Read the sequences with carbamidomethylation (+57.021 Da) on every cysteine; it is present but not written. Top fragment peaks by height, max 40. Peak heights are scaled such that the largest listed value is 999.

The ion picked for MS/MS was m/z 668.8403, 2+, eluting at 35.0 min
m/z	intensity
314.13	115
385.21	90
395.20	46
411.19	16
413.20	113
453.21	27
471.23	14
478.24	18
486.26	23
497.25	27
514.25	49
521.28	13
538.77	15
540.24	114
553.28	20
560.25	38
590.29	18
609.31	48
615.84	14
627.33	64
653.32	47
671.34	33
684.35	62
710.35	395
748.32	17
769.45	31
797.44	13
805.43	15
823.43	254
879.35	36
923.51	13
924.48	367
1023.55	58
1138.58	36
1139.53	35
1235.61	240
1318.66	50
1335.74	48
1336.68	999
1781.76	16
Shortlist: {"TPDVTLGISYDR": "confident, 99%"}
Mods: none; Chemical formula: C58H93N15O21; Theoretical neutral mass: 1335.6670 Da; Precursor error: -0.7 ppm; Explained intensity: 87%; Backbone bonds with an ion: 9 of 11; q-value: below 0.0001; Protein: Outer membrane protein, cobalt-zinc-cadmium efflux system (SAMN05444388_10747, A0A1M5QJG1); Location: 266-277; Taxon: Flavobacterium johnsoniae; Precursor neutral mass: 1335.666 Da; Stretches of unproven order: Y10-R12
Peak identities: 453.21 [y3 +YDR], 540.24 [y4 +S], 653.32 [y5 +I], 710.35 [y6 +G], 823.43 [y7 +L], 924.48 [y8 +T], 1023.55 [y9 +V], 1138.58 [y10 +D], 1235.61 [y11 +P], 314.13 [b3 +TPD], 413.20 [b4 +V], 514.25 [b5 +T], 627.33 [b6 +L], 684.35 [b7 +G], 797.44 [b8 +I], 805.43 [y7-H2O], 395.20 [b4-H2O], 609.31 [b6-H2O], 385.21 [a4], 769.45 [a8], 1336.68 [precursor]

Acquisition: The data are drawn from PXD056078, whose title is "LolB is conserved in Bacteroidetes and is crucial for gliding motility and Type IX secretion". The sample is from Flavobacterium johnsoniae. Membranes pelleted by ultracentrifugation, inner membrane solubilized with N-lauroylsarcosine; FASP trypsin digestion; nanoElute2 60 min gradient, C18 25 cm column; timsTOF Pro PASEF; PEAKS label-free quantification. Protease used: trypsin. The experiment used timsTOF Pro as its mass spectrometer.